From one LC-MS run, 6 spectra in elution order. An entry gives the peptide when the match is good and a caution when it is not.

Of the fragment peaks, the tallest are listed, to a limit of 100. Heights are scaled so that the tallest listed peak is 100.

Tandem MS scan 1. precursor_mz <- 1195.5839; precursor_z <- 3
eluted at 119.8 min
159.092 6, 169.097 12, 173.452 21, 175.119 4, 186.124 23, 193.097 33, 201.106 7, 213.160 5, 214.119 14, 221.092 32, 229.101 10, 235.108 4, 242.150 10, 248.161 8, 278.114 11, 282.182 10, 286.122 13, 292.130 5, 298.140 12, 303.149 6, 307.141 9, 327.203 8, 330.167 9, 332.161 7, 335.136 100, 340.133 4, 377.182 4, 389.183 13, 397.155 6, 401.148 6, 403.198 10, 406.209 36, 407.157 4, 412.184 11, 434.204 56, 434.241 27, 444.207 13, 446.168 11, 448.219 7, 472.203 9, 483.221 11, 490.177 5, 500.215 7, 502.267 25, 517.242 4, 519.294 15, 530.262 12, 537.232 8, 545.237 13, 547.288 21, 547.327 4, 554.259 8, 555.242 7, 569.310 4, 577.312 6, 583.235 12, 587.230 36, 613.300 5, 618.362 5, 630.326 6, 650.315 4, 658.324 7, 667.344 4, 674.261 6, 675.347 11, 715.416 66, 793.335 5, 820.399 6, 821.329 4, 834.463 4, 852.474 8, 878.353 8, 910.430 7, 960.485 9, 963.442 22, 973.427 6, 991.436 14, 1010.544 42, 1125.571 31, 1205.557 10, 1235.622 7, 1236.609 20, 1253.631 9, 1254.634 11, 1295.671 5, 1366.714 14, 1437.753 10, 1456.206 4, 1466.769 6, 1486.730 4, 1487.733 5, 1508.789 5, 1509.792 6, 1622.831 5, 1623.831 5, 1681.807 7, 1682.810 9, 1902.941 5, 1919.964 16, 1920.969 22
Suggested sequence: GYNVLQPMGWDSFGLPAENAAIQN(deam)GTHPAIWTK
Match confidence: 0.99
Explained peaks: 159.09 is imm. W | 169.10 is int(PA) | 186.12 is int(NV-CO) | 193.10 is a2+ | 201.11 is int(PM-CO) | 213.16 is int(VL) | 214.12 is int(NV) | 221.09 is b2+ | 229.10 is int(PM) | 235.11 is int(SF) | 242.15 is int(LQ) | 248.16 is y2+ | 278.11 is int(YN) | 282.18 is int(LPA) | 286.12 is int(PMG) | 292.13 is int(SFG) | 298.14 is int(PAE) | 307.14 is a3+ | 327.20 is int(NVL) | 335.14 is b3+ | 377.18 is int(YNV) | 406.21 is a4+ | 407.16 is int(DSFG) | 412.18 is int(PAEN) | 434.20 is b4+ | 434.24 is y3+ | 446.17 is int(GWDS) | 472.20 is int(PMGW) | 483.22 is int(PAENA) | 490.18 is int(MGWD) | 519.29 is a5+ | 530.26 is b5-NH3+ | 547.29 is b5+ | 547.33 is y4+ | 554.26 is int(PAENAA) | 569.31 is int(PAIWT) | 587.23 is int(PMGWD) | 618.36 is y5+ | 658.32 is b6-NH3+ | 674.26 is int(PMGWDS) | 675.35 is b6+ | 715.42 is y6+ | 834.46 is y7-H2O+ | 852.47 is y7+ | 960.49 is y18++ | 1010.54 is y9+ | 1125.57 is y10+ | 1235.62 is y11-H2O+ | 1236.61 is y11-NH3+ | 1253.63 is y11+ | 1254.63 is y11+ isotope | 1366.71 is y12+ | 1437.75 is y13+ | 1508.79 is y14+ | 1509.79 is y14+ isotope | 1622.83 is y15+ | 1623.83 is y15+ isotope | 1902.94 is y18-NH3+ | 1919.96 is y18+ | 1920.97 is y18+ isotope

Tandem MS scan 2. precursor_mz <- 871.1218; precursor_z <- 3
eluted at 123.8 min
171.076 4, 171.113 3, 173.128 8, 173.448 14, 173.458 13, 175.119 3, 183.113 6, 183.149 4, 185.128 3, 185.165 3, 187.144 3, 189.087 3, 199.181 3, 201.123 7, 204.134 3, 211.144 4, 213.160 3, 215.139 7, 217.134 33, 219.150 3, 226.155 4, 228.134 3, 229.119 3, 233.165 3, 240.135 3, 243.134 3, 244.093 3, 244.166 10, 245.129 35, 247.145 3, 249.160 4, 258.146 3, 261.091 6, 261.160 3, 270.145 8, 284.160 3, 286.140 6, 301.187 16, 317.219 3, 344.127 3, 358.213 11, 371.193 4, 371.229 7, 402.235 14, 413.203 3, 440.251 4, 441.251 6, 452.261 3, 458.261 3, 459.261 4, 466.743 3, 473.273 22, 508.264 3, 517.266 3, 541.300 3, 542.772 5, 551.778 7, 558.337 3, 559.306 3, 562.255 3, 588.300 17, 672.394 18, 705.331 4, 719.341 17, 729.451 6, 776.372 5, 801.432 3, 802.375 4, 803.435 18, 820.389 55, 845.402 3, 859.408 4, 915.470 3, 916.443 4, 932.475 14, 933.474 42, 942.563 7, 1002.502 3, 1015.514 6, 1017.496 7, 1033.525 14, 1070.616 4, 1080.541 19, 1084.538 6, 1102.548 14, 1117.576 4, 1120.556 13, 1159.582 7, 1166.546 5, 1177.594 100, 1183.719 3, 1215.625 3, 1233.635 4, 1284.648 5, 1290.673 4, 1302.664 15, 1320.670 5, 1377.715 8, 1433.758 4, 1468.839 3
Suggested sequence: KELSTLMETSISLPFITMDATGPK picked at isotope +1
Match confidence: 0.99
Explained peaks: 171.08 is int(ST-H2O) | 173.13 is int(LS-CO) | 183.11 is int(LS-H2O) | 183.15 is int(LP-CO) | 187.14 is int(TL-CO) | 189.09 is int(ST) | 201.12 is int(LS) | 211.14 is int(LP) | 215.14 is int(TL) | 217.13 is int(PF-CO) | 226.16 is y2-H2O+ | 228.13 is y5-H2O++ | 233.17 is int(FI-CO) | 240.14 is b2-H2O+ | 243.13 is int(EL) | 244.17 is y2+ | 245.13 is int(PF) | 258.15 is b2+ | 261.09 is int(ME) | 261.16 is int(FI) | 284.16 is y3-NH3+ | 286.14 is y6-NH3++ | 301.19 is y3+ | 358.21 is int(LPF) | 371.23 is b3+ | 402.24 is y4+ | 440.25 is b4-H2O+ | 458.26 is b4+ | 459.26 is int(PFIT) | 466.74 is b8++ | 473.27 is y5+ | 508.26 is b9-H2O++ | 517.27 is b9++ | 541.30 is b5-H2O+ | 551.78 is b10-H2O++ | 559.31 is b5+ | 588.30 is y6+ | 672.39 is b6+ | 705.33 is int(PFITMD) | 719.34 is y7+ | 802.38 is y8-H2O+ | 803.44 is b7+ | 820.39 is y8+ | 915.47 is y9-H2O+ | 916.44 is y9-NH3+ | 932.48 is b8+ | 933.47 is y9+ | 1015.51 is b9-H2O+ | 1033.53 is b9+ | 1080.54 is y10+ | 1102.55 is b10-H2O+ | 1120.56 is b10+ | 1159.58 is y11-H2O+ | 1177.59 is y11+ | 1215.63 is b11-H2O+ | 1233.64 is b11+ | 1290.67 is y12+ | 1302.66 is b12-H2O+ | 1320.67 is b12+ | 1377.72 is y13+ | 1433.76 is b13+

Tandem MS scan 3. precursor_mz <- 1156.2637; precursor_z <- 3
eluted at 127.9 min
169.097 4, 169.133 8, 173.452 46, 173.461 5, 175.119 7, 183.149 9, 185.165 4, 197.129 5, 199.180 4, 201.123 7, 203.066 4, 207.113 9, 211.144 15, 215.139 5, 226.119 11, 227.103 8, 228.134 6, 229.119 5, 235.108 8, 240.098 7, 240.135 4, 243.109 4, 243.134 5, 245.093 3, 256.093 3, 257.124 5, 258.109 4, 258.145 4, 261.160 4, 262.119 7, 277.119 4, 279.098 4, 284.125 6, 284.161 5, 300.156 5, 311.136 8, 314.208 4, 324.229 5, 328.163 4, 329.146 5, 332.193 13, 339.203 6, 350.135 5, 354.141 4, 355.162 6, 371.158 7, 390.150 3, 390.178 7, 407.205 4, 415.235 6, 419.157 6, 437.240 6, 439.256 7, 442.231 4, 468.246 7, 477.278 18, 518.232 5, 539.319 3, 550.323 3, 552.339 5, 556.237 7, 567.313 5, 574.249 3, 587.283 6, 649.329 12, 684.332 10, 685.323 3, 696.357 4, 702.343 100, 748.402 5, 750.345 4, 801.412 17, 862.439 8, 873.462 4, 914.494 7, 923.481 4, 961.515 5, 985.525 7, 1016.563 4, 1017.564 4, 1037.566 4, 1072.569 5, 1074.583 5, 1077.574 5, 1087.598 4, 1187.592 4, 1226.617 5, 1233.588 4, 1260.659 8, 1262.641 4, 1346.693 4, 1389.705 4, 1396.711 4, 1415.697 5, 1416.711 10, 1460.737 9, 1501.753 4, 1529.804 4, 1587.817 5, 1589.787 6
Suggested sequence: FNQQYGVEFFKLPEPLILDDSAIVPGTDGQK picked at isotope +1
Match confidence: 0.90
Explained peaks: 245.09 is b2-NH3+ | 258.15 is y2-NH3+ | 262.12 is b2+ | 324.23 is int(PLI) | 332.19 is y3+ | 371.16 is int(PGTD) | 390.18 is b3+ | 437.24 is int(LPEP) | 518.23 is b4+ | 550.32 is int(PEPLI) | 552.34 is int(PLILD) | 556.24 is int(PGTDGQ) | 587.28 is y6-H2O+ | 684.33 is y7-H2O+ | 685.32 is y7-NH3+ | 702.34 is y7+ | 801.41 is y8+ | 914.49 is y9+ | 985.53 is y10+ | 1072.57 is y11+ | 1187.59 is y12+ | 1415.70 is y14+ | 1416.71 is y14+ isotope | 1501.75 is b12+ | 1529.80 is y28-H2O++

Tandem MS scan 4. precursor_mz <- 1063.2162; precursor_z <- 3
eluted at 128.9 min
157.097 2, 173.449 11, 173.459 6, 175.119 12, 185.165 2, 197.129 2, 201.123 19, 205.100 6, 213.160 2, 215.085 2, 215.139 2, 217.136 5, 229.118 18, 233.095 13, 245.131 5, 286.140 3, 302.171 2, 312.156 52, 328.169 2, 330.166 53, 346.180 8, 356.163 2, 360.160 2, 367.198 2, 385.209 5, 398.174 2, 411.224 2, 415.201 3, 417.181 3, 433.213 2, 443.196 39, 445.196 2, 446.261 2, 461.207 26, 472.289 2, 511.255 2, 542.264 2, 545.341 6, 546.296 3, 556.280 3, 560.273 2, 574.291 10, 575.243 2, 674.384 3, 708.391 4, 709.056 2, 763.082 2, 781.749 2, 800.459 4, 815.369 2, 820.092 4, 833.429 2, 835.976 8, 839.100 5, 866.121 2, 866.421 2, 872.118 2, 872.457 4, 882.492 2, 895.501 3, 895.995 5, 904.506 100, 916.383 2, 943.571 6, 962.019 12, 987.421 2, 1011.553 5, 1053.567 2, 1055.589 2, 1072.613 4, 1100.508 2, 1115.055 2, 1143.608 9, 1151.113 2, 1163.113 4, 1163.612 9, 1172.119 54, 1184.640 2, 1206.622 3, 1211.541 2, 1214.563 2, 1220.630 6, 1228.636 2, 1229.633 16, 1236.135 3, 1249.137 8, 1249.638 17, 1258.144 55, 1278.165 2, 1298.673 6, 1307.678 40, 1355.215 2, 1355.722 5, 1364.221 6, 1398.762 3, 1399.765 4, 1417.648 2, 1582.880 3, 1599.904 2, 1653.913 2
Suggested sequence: DITMIVGN(deam)GYTVDHAAITLEELRESAVLR
Match confidence: 0.99
Explained peaks: 157.10 is int(VG) | 175.12 is y1+ | 185.17 is int(IV-CO) | 197.13 is int(IT-H2O) | 201.12 is a2+ | 205.10 is int(TM-CO) | 213.16 is int(IV) | 215.09 is int(TM-H2O) | 215.14 is int(IT) | 217.14 is int(MI-CO) | 229.12 is b2+ | 233.10 is int(TM) | 245.13 is int(MI) | 302.17 is a3+ | 312.16 is b3-H2O+ | 328.17 is int(ITM-H2O) | 330.17 is b3+ | 346.18 is int(ITM) | 385.21 is int(IVGN(deam)) | 433.21 is a4+ | 443.20 is b4-H2O+ | 461.21 is b4+ | 472.29 is y8++ | 545.34 is y5+ | 546.30 is a5+ | 556.28 is b5-H2O+ | 574.29 is b5+ | 674.38 is y6+ | 708.39 is y12++ | 800.46 is y14++ | 835.98 is y15++ | 895.50 is y16-H2O++ | 896.00 is y16-NH3++ | 904.51 is y16++ | 943.57 is y8+ | 962.02 is y17++ | 1011.55 is y18++ | 1053.57 is y19-NH3++ | 1055.59 is y9-NH3+ | 1072.61 is y9+ | 1143.61 is y20++ | 1163.11 is y21-H2O++ | 1163.61 is y21-NH3++ | 1172.12 is y21++ | 1220.63 is y22-H2O++ | 1229.63 is y22++ | 1249.64 is y23-NH3++ | 1258.14 is y23++ | 1298.67 is y24-H2O++ | 1307.68 is y24++ | 1355.22 is y25-H2O++ | 1355.72 is y25-H2O++ isotope | 1364.22 is y25++ | 1398.76 is y12-NH3+ | 1399.77 is y12-NH3+ isotope | 1582.88 is y14-NH3+ | 1599.90 is y14+ | 1653.91 is y15-NH3+

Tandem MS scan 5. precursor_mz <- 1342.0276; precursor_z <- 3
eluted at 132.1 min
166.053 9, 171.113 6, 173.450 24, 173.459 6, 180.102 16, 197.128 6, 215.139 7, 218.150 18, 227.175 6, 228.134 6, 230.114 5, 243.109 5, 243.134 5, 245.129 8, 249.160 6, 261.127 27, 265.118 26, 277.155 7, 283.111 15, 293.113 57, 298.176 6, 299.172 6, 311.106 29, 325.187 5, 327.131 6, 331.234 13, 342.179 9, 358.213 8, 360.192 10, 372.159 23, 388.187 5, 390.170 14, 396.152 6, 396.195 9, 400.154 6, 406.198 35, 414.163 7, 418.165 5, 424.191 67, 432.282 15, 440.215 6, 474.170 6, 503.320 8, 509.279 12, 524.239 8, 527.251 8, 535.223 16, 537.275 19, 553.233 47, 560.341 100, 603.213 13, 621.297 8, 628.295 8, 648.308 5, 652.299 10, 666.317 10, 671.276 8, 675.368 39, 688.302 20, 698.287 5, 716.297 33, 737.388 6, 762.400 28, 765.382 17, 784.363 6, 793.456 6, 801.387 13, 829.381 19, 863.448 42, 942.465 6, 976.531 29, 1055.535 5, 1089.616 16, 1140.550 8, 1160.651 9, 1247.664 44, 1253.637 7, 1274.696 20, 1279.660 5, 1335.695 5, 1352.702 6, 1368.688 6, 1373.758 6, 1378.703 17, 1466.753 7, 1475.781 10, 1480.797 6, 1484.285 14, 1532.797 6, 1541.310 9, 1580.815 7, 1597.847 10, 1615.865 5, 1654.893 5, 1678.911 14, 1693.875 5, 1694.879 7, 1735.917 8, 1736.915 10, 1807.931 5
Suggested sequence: YEIM(ox)YIINPTVLEEGREELVNQVNALLTSN(deam)GATIAK picked at isotope +1
Match confidence: 0.90
Explained peaks: 197.13 is int(LT-H2O) | 215.14 is int(LT) | 218.15 is y2+ | 227.18 is int(II) | 228.13 is int(IN) | 230.11 is int(GAT) | 243.11 is int(NQ) | 243.13 is int(EI) | 249.16 is int(YI-CO) | 261.13 is int(IM(ox)) | 265.12 is a2+ | 277.16 is int(YI) | 283.11 is int(M(ox)Y-CO) | 293.11 is b2+ | 298.18 is int(PTV) | 299.17 is int(NAL) | 311.11 is int(M(ox)Y) | 325.19 is int(INP) | 331.23 is y3+ | 342.18 is int(VNQ) | 372.16 is int(EIM(ox)-H2O) | 388.19 is b3-H2O+ | 390.17 is int(EIM(ox)) | 406.20 is b3+ | 424.19 is int(IM(ox)Y) | 432.28 is y4+ | 503.32 is y5+ | 535.22 is b4-H2O+ | 537.28 is int(IM(ox)YI) | 553.23 is b4+ | 560.34 is y6+ | 652.30 is b5-CH4SO+ | 675.37 is y7+ | 688.30 is a5+ | 698.29 is b5-H2O+ | 716.30 is b5+ | 762.40 is y8+ | 765.38 is b6-CH4SO+ | 801.39 is a6+ | 829.38 is b6+ | 863.45 is y9+ | 942.47 is b7+ | 976.53 is y10+ | 1089.62 is y11+ | 1160.65 is y12+ | 1274.70 is y13+ | 1335.70 is y25++ | 1373.76 is y14+ | 1466.75 is b12+ | 1475.78 is y28-NH3++ | 1484.29 is y28++ | 1532.80 is y29-NH3++ | 1541.31 is y29++ | 1580.82 is b27++ | 1597.85 is y30++ | 1615.87 is y16+ | 1735.92 is y32++

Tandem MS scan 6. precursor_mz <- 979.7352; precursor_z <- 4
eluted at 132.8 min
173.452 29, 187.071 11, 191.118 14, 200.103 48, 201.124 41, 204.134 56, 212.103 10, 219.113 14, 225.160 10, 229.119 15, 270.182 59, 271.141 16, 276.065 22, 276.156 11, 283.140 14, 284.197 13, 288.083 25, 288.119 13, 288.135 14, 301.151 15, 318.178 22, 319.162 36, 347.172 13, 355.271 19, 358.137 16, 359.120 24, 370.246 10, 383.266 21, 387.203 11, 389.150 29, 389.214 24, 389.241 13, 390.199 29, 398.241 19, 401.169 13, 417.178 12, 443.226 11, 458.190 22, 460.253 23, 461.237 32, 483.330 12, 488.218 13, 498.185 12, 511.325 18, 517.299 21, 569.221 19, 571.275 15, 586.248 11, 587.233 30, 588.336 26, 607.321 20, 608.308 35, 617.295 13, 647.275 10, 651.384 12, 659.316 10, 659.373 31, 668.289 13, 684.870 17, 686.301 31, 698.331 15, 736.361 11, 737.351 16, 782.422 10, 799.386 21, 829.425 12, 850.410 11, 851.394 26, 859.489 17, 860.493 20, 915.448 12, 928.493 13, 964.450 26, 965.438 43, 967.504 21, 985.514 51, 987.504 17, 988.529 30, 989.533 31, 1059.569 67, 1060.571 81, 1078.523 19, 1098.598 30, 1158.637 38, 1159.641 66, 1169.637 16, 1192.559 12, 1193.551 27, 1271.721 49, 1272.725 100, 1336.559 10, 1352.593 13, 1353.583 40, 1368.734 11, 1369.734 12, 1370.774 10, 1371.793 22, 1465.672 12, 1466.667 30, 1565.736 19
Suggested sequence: VGIIGAGTMGAGIAQAFAQTEGFTVVLC(cam)DINNEFAAN(deam)GK picked at isotope +2
Match confidence: 0.35
Alternatives: VGIIGAGTMGAGIAQAFAQTEGFTVVLC(cam)DINN(deam)EFAANGK picked at isotope +2 (0.30); VGIIGAGTMGAGIAQAFAQTEGFTVVLC(cam)DIN(deam)NEFAANGK picked at isotope +2 (0.25)
Explained peaks for the first candidate: 204.13 is y2+ | 270.18 is b3+ | 271.14 is int(AQA) | 284.20 is int(GII) | 288.12 is int(TEG) | 301.15 is y3-H2O+ | 319.16 is y3+ | 347.17 is int(QAF) | 355.27 is a4+ | 358.14 is int(NNE) | 383.27 is b4+ | 389.15 is int(LC(cam)D) | 390.20 is y4+ | 461.24 is y5+ | 483.33 is a6+ | 488.22 is int(VLC(cam)D) | 511.33 is b6+ | 608.31 is y6+ | 651.38 is b8-H2O+ | 668.29 is y12-H2O++ | 737.35 is y7+ | 782.42 is b9-H2O+ | 851.39 is y8+ | 928.49 is b11+ | 965.44 is y9+ | 967.50 is b12-H2O+ | 985.51 is b12+ | 1078.52 is y10+ | 1098.60 is b13+ | 1169.64 is b14+ | 1193.55 is y11+ | 1336.56 is y12-NH3+ | 1353.58 is y12+ | 1368.73 is b16+ | 1369.73 is b16+ isotope | 1466.67 is y13+ | 1565.74 is y14+

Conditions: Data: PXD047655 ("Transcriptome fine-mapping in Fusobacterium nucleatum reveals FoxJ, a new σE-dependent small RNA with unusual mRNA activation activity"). Species of origin: Fusobacterium nucleatum subsp. nucleatum ATCC 23726. Recorded for this sample: strain: ATCC 23726; material: cells; genome: NZ_CP028109.1. Digest: trypsin. Fragmentation was carried out by HCD, with Orbitrap Fusion as the instrument.